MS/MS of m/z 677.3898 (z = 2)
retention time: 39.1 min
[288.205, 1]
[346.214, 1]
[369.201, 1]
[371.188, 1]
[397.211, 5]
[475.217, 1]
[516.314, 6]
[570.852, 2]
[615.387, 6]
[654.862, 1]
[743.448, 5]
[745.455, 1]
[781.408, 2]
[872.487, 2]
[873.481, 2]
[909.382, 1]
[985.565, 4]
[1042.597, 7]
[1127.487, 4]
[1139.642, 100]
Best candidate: TIPGLEQVEVIR, probability 99%
PTMs: none; Intensity explained: 88%; Neutral mass: 1352.765 Da
Fragment annotation:
y2 288.205
y4 516.314
y5 615.387
y6 743.448
y7 872.487
y8 985.565
y9 1042.597
y10 1139.642
internal PGLE 397.211

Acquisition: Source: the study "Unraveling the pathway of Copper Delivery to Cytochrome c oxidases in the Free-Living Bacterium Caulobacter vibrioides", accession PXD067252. Sample source (organism): Caulobacter vibrioides NA1000. Recorded for this sample: strain: NA1000; material: whole cells. The digest was prepared with trypsin. Instrument used: timsTOF Pro.